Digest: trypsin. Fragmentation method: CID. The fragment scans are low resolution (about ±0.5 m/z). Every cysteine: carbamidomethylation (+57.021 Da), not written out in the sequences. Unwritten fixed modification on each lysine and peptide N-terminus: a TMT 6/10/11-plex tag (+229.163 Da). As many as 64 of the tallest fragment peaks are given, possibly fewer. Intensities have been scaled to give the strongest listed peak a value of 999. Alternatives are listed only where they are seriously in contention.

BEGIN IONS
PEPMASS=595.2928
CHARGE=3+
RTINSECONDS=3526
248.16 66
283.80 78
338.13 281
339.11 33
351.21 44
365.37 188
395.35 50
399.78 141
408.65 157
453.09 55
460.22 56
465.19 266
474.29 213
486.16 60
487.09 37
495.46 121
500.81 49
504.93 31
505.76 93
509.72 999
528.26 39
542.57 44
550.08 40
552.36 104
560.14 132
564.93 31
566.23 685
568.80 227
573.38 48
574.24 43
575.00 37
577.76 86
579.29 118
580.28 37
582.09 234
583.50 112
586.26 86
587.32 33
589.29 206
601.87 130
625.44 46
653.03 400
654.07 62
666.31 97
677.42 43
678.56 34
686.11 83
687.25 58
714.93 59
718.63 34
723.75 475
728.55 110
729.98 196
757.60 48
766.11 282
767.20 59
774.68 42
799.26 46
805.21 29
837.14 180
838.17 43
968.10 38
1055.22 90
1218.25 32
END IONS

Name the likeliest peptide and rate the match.
QHAYSMALAEDYR
Estimated confidence: very high

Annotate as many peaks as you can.
248.16 → b2++
338.13 → y2
365.37 → b4++
408.65 → b5++
453.09 → y3
465.19 → b6-H2O++
474.29 → b6++
509.72 → b7++
528.26 → y9++
566.23 → b3 or b8++
582.09 → y4
589.29 → parent-H2O+++
601.87 → b9++
653.03 → y5
654.07 → y5 iso1
666.31 → b10++
723.75 → b11++
766.11 → y6
767.20 → y6 iso1
799.26 → b5-NH3
805.21 → b12++
837.14 → y7
838.17 → y7 iso1
1055.22 → y9

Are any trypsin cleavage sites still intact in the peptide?
None present.

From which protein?
Synapsin-3 (Syn3, Q8JZP2), residues 165 to 177.

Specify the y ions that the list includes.
y2, y3, y4, y5, y6, y7 and y9.